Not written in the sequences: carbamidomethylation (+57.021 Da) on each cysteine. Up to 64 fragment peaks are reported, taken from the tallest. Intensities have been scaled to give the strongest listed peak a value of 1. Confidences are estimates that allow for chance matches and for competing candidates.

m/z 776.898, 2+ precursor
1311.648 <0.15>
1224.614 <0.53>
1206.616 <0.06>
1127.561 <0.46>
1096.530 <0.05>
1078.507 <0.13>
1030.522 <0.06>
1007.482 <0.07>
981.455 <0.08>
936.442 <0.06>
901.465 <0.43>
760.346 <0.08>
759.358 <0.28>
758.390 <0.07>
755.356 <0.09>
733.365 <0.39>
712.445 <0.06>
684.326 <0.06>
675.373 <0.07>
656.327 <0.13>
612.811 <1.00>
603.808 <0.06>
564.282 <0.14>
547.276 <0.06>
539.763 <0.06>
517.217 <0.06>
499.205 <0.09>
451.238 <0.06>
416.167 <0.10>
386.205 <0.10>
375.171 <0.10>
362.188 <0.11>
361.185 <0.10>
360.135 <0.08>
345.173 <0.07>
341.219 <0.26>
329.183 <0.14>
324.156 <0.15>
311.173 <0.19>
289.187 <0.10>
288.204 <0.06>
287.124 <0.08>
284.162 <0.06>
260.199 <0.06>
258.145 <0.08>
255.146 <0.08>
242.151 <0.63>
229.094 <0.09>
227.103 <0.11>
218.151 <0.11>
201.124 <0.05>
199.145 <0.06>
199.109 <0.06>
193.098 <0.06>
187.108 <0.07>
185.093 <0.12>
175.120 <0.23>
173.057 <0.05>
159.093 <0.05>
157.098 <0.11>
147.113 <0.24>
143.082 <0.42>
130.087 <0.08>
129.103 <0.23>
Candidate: [+43.0058]-VVSPPEPEKEEAAK (almost certain)
Mods: carbamylation on the N-terminus; Elemental formula: C67H109N17O25; Intensity explained: 64%; Bond coverage: 10 of 13; Source protein: Cell cycle and apoptosis regulator protein 2 (CCAR2, Q8N163); Location: 567-580; Neutral mass: 1551.781 Da; Order not fixed by the main ion series: P5-E6, P7-E8
Peak labels: 147.113: y1, 218.151: y2, 289.187: y3, 547.276: y5, 675.373: y6, 901.465: y8, 451.238: y8^2, 1127.561: y10, 564.282: y10^2, 1224.614: y11, 612.811: y11^2, 1311.648: y12, 656.327: y12^2, 143.082: b1, 242.151: b2, 329.183: b3, 129.103: y1-18, 130.087: y1-17, 201.124: y2-17, 603.808: y11-18^2, 311.173: b3-18, 157.098: internal-SP-28, 185.093: internal-SP, 187.108: internal-VS, 199.109: internal-PE-28, 227.103: internal-PE, 258.145: internal-EK, 284.162: internal-VSP, 324.156: internal-PPE, 684.326: internal-PEKEEA

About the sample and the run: The specimen is from Homo sapiens. Sample details: clinical group: histologically normal; time: adult; material: monocytes; extract: basic reversed-phase peptide fractionation; method: basic reversed-phase fractionation, LTQ Orbitrap Elite; fraction: 11. Digested with trypsin. The method of fragmentation was HCD.